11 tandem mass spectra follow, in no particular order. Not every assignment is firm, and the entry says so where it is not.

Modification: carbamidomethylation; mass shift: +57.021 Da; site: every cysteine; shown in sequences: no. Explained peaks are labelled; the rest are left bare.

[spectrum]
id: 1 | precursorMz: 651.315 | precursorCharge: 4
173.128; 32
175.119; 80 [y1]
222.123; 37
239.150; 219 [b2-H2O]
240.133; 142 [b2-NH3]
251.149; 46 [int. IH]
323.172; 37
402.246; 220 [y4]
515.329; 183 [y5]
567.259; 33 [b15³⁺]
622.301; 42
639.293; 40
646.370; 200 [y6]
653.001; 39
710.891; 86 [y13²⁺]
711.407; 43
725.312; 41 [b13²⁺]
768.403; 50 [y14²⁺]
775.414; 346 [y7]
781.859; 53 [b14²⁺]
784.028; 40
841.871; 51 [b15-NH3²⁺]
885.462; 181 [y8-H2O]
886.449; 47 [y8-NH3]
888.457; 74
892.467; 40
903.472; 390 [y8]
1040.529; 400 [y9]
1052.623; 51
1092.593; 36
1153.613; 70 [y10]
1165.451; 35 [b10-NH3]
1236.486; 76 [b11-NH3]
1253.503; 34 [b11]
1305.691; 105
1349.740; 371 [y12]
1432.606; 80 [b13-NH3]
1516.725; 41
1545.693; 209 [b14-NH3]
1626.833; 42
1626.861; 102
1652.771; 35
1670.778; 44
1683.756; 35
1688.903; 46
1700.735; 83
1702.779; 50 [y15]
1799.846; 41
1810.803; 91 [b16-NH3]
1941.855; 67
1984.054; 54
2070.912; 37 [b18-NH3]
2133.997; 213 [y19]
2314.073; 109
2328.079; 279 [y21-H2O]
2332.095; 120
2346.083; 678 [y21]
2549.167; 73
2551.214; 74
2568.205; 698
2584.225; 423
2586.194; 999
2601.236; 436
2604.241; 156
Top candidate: QKPDGVFQEDAPVIHQEMIGGLR + a calcium ion in place of two protons (+37.947 Da) (site open), fairly high

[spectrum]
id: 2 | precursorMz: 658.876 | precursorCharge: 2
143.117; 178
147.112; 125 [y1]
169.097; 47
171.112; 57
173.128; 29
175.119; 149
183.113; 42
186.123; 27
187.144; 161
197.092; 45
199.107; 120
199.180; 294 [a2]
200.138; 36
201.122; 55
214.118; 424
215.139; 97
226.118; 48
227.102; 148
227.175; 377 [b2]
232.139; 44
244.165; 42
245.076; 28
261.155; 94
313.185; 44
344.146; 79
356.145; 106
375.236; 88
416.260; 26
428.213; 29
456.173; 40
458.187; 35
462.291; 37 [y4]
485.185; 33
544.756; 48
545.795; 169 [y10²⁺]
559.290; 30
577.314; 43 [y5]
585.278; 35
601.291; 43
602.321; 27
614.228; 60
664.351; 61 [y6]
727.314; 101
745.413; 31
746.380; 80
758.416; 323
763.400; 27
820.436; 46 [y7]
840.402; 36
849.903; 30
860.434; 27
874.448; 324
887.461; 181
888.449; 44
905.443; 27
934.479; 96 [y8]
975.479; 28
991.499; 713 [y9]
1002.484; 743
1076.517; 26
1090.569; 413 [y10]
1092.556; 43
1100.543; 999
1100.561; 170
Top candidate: LLVGNK[+27.9949]SDLTTK, fairly high

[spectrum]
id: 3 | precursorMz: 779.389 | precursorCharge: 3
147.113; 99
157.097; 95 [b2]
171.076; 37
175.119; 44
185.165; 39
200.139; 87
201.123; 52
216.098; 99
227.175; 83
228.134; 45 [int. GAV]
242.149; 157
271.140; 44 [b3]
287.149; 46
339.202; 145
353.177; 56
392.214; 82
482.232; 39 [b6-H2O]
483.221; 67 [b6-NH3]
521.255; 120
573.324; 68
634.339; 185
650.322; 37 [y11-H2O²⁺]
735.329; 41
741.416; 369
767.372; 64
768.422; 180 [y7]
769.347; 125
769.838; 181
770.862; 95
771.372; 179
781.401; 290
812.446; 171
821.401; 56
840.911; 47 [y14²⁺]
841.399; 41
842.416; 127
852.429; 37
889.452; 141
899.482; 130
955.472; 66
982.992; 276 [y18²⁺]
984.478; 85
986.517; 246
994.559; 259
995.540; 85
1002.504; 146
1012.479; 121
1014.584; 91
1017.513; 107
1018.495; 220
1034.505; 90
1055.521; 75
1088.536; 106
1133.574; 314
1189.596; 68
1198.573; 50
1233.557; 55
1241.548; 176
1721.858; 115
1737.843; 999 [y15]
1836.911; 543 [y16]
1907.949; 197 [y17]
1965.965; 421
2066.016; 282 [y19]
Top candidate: GVNTGAVGSYIYDRDPEGK[+14.0157]VQP, very low; or GVNTGAVGSYIYDRDPE[+14.0157]GKVQP, very low
Too few site-determining ions to place the modification firmly.

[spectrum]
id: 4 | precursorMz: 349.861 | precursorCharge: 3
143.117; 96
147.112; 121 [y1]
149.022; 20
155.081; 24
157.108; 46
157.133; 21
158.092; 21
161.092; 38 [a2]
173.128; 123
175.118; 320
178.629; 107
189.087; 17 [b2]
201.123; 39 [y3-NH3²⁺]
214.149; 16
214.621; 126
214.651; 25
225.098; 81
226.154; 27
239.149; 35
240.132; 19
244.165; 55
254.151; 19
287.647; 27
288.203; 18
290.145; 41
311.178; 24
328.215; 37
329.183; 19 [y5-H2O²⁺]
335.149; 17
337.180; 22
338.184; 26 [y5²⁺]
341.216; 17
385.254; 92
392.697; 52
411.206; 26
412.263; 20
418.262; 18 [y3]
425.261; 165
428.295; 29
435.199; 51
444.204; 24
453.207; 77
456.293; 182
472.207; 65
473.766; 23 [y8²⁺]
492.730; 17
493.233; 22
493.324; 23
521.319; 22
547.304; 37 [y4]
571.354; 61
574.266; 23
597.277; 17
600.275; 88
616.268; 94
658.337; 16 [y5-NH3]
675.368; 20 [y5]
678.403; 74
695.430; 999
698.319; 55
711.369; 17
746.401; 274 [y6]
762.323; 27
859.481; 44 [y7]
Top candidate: TSLAQEK[+14.0157]EK, medium; or TSLAQEKE[+14.0157]K, very low
Too few site-determining ions to place the modification firmly.

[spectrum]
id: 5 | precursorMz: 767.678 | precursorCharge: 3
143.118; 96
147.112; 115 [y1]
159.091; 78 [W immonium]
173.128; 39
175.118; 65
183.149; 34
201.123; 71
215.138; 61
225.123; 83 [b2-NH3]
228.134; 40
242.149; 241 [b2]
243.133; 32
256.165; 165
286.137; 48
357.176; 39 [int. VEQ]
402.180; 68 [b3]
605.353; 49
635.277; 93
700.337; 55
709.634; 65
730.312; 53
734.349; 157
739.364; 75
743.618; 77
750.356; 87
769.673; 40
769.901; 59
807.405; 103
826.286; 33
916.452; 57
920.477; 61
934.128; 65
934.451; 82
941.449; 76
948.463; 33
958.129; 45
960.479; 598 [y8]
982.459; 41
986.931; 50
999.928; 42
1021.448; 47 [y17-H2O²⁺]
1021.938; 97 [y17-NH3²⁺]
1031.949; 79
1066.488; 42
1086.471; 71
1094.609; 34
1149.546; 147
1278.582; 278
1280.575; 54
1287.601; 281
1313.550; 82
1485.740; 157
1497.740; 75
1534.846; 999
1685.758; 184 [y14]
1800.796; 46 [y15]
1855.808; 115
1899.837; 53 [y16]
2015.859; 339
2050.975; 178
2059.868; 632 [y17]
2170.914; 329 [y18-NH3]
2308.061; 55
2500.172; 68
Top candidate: IQCVDGEWTTLPTCVEQVK plus a calcium ion in place of two protons (+37.947 Da), site not determined, low

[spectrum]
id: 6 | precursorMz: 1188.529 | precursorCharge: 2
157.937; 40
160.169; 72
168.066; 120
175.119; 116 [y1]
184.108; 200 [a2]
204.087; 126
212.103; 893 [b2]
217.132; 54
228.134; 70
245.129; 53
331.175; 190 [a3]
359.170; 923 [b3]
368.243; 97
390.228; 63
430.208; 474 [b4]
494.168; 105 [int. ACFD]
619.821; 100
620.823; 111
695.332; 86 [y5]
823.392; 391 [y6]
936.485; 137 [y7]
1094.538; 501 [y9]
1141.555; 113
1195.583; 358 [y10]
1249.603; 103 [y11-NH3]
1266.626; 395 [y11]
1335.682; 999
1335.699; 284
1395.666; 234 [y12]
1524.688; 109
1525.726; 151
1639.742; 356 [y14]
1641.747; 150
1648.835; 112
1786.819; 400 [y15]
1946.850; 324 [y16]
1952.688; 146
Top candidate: [+26.0157]-NAFACFDEEATGTIQEDYLR, fairly high

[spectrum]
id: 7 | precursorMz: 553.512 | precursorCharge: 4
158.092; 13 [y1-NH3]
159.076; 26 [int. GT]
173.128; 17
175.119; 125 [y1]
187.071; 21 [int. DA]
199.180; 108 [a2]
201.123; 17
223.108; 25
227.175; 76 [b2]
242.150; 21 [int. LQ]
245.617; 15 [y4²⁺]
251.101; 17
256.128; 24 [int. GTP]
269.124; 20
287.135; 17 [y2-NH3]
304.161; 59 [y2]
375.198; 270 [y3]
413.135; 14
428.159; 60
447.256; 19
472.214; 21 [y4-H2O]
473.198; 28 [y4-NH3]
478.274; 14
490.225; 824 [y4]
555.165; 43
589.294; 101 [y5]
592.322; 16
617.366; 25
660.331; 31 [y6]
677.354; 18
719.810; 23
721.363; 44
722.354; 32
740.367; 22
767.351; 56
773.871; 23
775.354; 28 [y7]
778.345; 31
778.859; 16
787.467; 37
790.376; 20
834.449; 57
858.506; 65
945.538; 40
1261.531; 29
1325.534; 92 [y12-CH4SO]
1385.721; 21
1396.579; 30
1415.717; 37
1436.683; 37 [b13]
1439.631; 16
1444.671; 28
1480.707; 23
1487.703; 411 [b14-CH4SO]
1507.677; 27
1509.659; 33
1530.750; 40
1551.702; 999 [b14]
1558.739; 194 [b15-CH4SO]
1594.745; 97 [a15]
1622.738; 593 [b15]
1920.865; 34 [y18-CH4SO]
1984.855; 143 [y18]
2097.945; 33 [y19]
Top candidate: ILLQGTPVAQM[+15.9949]TEDAVDAER and a calcium ion in place of two protons (+37.947 Da), position not fixed by the fragments, very low; or ILLQGTP[+15.9949]VAQMTEDAVDAER, carrying a calcium ion in place of two protons (+37.947 Da) at an undetermined site, very low
Too few site-determining ions to place the modification firmly.

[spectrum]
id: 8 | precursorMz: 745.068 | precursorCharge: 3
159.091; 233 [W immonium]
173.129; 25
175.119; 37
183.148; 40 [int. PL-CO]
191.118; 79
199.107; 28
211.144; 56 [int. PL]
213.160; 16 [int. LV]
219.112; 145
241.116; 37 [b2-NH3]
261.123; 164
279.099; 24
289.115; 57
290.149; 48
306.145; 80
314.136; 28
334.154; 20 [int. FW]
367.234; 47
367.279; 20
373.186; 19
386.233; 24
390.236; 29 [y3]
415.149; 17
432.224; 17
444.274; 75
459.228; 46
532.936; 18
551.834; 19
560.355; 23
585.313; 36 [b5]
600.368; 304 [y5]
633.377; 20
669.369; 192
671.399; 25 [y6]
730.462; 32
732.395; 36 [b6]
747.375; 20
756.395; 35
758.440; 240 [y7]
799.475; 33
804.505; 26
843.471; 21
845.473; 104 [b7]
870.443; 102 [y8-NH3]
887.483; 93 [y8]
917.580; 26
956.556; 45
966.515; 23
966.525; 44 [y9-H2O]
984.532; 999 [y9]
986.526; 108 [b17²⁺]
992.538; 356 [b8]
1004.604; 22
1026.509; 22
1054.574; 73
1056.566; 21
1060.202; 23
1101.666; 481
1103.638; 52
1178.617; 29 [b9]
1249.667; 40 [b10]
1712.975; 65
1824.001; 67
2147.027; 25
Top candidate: KEDLVFIFWAPESAPLKSK[+27.9949], medium; or KEDLVFIFWAPESAPLK[+27.9949]SK, very low
Too few site-determining ions to place the modification firmly.

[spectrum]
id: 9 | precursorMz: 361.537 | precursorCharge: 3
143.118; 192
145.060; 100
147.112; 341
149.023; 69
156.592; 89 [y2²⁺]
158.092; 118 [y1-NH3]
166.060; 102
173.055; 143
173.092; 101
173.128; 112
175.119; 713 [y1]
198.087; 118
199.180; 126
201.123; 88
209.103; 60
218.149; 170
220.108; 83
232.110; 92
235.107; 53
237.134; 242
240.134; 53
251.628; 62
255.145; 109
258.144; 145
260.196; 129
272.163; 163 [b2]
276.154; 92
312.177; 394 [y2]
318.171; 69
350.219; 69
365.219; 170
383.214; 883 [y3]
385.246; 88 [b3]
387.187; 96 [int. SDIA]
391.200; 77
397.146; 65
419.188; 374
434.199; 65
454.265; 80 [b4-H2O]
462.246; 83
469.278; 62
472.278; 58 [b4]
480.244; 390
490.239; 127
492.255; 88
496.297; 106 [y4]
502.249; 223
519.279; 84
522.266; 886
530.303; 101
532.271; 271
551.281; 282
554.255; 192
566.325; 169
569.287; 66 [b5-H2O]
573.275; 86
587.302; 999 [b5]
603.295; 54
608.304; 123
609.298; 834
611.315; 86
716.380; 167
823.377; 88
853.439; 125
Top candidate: K[+14.0157]ELSDIAHR, fairly high

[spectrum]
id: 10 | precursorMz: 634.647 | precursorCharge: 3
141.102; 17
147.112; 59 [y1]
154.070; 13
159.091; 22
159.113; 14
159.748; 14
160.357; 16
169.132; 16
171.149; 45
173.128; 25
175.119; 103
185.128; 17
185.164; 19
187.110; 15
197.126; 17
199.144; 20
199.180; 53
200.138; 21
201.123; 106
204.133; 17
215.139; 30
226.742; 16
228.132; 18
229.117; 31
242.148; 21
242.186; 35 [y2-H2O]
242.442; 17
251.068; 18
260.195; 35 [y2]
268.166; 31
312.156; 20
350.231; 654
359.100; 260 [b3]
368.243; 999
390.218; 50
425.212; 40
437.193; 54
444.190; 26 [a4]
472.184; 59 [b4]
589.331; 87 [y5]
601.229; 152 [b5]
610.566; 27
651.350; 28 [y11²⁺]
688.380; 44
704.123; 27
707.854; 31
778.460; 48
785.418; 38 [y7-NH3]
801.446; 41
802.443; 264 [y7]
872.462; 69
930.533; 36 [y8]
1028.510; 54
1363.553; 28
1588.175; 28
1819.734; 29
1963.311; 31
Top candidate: [+26.0157]-CGDLEEELKNVTNNLK, fairly high

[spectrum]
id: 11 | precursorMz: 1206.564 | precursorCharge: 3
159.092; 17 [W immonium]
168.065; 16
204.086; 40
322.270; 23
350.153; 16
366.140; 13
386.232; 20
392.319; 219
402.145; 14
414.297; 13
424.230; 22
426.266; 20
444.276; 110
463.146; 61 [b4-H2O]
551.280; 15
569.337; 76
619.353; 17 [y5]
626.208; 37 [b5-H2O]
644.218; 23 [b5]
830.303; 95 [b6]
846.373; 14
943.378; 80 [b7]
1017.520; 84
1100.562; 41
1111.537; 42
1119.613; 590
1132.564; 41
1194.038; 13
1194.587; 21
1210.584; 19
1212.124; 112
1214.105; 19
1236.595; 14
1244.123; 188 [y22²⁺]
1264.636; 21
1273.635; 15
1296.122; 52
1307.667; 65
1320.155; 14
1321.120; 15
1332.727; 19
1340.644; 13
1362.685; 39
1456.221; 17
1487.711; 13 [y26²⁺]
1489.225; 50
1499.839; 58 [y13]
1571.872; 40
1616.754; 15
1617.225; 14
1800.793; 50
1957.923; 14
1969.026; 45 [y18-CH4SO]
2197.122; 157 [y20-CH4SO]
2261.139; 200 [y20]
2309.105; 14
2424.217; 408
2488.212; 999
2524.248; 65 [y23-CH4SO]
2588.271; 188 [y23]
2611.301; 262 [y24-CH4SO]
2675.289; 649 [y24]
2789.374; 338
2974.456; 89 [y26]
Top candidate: N[+0.9840]DYSYWLSTPEPMPMSM[+15.9949]APITGENIRPFISR, very low; or N[+0.9840]DYSYWLSTPEPMPM[+15.9949]SMAPITGENIRPFISR, very low; or N[+0.9840]DYSYWLSTPEPM[+15.9949]PMSMAPITGENIRPFISR, very low; or N[+0.9840]DYSYWLSTPEP[+15.9949]MPMSMAPITGENIRPFISR, very low
Too few site-determining ions to place the modification firmly.

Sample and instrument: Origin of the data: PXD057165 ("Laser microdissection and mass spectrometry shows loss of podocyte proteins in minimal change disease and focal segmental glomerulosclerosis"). Derived from Homo sapiens. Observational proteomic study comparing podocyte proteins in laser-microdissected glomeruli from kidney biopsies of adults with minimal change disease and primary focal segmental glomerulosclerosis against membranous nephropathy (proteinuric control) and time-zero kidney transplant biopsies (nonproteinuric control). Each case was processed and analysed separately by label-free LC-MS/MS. Digestion was done with trypsin. The mass spectrometer used for acquisition was Q Exactive.